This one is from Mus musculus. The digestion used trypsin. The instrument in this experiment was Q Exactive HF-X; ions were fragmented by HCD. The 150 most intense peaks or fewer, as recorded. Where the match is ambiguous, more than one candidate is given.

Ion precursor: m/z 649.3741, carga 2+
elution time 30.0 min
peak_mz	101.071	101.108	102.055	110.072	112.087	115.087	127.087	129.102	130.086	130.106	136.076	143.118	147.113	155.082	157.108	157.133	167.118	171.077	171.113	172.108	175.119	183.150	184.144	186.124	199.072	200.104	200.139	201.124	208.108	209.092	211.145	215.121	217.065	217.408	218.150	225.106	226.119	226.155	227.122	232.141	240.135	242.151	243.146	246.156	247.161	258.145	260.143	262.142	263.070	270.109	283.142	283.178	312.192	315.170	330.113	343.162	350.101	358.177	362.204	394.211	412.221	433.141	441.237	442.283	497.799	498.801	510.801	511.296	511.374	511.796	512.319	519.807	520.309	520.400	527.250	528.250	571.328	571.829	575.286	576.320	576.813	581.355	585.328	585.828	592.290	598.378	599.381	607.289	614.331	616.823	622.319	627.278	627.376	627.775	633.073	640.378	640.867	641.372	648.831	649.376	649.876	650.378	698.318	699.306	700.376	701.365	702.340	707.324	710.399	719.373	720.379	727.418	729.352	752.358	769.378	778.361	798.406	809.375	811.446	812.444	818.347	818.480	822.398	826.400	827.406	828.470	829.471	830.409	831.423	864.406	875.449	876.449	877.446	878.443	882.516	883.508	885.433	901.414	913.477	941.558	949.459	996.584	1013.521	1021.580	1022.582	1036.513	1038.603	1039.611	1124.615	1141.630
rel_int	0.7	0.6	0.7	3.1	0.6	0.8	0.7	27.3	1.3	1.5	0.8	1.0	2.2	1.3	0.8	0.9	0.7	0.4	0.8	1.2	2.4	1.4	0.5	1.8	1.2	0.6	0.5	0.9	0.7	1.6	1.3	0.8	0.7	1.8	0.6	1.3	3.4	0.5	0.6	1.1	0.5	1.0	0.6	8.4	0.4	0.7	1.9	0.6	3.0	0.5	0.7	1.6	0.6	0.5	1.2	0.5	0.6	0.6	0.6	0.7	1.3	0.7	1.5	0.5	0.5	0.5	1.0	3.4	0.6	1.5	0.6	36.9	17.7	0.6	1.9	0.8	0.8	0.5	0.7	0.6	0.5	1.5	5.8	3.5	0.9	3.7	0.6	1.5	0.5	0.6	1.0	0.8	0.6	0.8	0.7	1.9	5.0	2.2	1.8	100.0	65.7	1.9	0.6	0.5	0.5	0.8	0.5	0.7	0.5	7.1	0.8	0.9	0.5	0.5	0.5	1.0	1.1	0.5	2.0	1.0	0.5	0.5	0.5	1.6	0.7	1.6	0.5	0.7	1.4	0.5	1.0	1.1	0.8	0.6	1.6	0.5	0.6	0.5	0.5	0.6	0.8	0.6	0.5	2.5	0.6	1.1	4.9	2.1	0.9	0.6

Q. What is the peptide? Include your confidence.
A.
- KMPLTEPLRGR [near certain]

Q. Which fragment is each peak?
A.
649.376  precursor 2+
649.876  precursor 2+ isotope
519.807  y9 2+
520.309  y9 2+ isotope
585.328  y10 2+
640.867  precursor-NH3 2+
1038.603  y9
598.378  y5
585.828  y10 2+ isotope
511.296  y9-NH3 2+
1021.580  y9-NH3
175.119  y1
641.372  precursor-NH3 2+ isotope
1039.611  y9 isotope
811.446  y7-NH3
260.143  b2
650.378  precursor 2+ 2nd isotope
828.470  y7
511.796  y9-NH3 2+ isotope
441.237  internal PLTE
581.355  y5-NH3
232.141  y2
812.444  y7-NH3 isotope
510.801  y9-H2O 2+
727.418  y6
157.108  y1-H2O
571.328  b5
102.055  imm(E)
112.087  imm(R-NH3)
101.108  a1
599.381  y5 isotope
312.192  internal PLT
576.320  y10-H2O 2+
941.558  y8
1022.582  y9-NH3 isotope
576.813  y10-NH3 2+
700.376  b6
829.471  y7 isotope
710.399  y6-NH3

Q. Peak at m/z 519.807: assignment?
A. m/z 519.807 is identified as y9 2+, representing the last 9 residues (PLTEPLRGR), charge 2+.